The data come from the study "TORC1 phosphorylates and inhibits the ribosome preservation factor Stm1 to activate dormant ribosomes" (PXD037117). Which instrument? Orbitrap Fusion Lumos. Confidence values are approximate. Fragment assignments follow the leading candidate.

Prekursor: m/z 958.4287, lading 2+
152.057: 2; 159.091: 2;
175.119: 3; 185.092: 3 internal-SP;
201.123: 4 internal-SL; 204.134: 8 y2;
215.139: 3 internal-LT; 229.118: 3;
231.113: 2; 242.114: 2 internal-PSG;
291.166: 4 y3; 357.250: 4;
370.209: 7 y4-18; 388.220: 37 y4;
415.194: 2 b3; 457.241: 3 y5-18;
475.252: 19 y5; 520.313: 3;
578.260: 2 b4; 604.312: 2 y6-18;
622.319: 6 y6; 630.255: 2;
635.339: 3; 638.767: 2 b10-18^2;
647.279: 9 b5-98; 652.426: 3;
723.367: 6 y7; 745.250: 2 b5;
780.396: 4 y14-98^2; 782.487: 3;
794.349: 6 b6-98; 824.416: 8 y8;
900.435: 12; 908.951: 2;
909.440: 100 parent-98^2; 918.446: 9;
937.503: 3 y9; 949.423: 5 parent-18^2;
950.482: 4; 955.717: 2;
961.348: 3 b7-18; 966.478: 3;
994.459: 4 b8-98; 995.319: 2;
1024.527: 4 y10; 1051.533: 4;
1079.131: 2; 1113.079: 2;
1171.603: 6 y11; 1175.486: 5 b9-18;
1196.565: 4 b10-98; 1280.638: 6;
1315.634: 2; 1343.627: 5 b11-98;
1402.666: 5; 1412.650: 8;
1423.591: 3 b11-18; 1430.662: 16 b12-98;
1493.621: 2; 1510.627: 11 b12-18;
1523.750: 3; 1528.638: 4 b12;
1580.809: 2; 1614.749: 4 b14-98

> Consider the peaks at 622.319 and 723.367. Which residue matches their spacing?
That is a gap of 101.048, so it matches threonine (T) (residue mass 101.048).

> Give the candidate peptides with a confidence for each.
{"(ac)-TDRYS(ph)FSLTTFSPSGK": "confident"}